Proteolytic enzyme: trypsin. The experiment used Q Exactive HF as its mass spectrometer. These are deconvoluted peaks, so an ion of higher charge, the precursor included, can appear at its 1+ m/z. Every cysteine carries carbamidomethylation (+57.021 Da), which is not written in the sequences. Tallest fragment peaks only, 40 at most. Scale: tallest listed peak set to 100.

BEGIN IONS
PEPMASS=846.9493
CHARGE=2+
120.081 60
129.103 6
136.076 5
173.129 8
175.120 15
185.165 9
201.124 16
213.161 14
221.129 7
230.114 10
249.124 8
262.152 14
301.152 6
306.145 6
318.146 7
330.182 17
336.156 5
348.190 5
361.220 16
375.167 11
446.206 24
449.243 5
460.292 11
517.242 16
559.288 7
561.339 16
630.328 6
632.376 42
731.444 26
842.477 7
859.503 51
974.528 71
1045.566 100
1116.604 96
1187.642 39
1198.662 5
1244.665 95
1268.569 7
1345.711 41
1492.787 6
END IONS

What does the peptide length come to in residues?
The peptide has 17 residues.

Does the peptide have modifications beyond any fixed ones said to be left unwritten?
None to report.

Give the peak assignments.
175.120 (y1); 262.152 (y2); 361.220 (y3); 460.292 (y4); 561.339 (y5); 632.376 (y6); 731.444 (y7); 859.503 (y8); 974.528 (y9); 1045.566 (y10); 1116.604 (y11); 1187.642 (y12); 1244.665 (y13); 1345.711 (y14); 1492.787 (y15); 201.124 (b2); 348.190 (b3); 449.243 (b4); 842.477 (y8-NH3); 330.182 (b3-H2O); 559.288 (b6-H2O); 630.328 (b7-H2O); 173.129 (a2); 221.129 (int(FT-CO)); 230.114 (int(TGA)); 249.124 (int(FT)); 301.152 (int(TGAA)); 306.145 (int(FTG)); 318.146 (int(SFT-H2O)); 336.156 (int(SFT)); 120.081 (imm. F)

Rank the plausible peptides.
1. LSFTGAAADQVATVVSR 99%